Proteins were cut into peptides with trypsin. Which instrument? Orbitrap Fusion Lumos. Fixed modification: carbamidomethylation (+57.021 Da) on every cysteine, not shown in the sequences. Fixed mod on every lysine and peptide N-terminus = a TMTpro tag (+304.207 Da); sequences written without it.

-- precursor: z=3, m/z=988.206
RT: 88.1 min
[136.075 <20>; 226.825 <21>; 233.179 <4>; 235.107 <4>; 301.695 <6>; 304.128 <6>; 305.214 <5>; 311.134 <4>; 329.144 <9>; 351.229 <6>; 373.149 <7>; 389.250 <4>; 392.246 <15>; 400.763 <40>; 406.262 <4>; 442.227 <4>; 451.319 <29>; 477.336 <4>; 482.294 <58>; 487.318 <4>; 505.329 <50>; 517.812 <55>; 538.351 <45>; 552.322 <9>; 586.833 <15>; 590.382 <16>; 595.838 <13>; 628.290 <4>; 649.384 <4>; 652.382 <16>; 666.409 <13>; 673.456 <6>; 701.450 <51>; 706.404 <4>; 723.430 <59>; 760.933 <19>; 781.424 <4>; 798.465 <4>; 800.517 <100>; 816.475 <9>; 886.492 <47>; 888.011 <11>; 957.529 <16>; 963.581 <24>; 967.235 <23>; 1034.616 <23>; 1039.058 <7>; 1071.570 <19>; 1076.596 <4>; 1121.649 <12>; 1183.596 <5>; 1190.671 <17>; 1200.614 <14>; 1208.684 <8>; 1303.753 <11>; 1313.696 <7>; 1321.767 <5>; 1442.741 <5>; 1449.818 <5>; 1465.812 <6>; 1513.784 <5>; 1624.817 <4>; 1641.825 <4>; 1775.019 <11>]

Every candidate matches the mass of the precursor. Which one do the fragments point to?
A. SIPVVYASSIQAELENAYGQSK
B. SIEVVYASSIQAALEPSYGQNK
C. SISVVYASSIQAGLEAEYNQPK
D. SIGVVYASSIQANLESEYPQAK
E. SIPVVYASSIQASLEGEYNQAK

A - SIPVVYASSIQAELENAYGQSK. For the b and y ions, the match counts are 22 for A, 3 for B, 3 for C, 3 for D and 14 for E.

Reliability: 99%
Annotated peaks: y1 at 451.319, y2 at 538.351, y3 at 666.409, y4 at 723.430, y5 at 886.492, y6 at 957.529, y7 at 1071.570, y8 at 1200.614, y9 at 1313.696, y10 at 1442.741, y11 at 1513.784, y12 at 1641.825, b1 at 392.246, b2 at 505.329, b4 at 701.450, b5 at 800.517, b6 at 963.581, b7 at 1034.616, b8 at 1121.649, b9 at 1208.684, b10 at 1321.767, b11 at 1449.818, y3-NH3 at 649.384, y4-NH3 at 706.404, y8-NH3 at 1183.596, y12-NH3 at 1624.817, b2-H2O at 487.318, b9-H2O at 1190.671, b10-H2O at 1303.753, a2 at 477.336, a4 at 673.456, int. YA at 235.107, int. QAE-H2O at 311.134, int. QAE at 329.144, int. IQAE at 442.227, immonium Y at 136.075, tag ion at 305.214
Likely also present: TLAPEIM(+15.99)IPLVATDKELDTLR/3 at m/z 988.57, with y3 at 389.250, b3 at 590.382, b5 at 816.475, b7 at 1076.596, y10 at 1465.812, y13 at 1775.019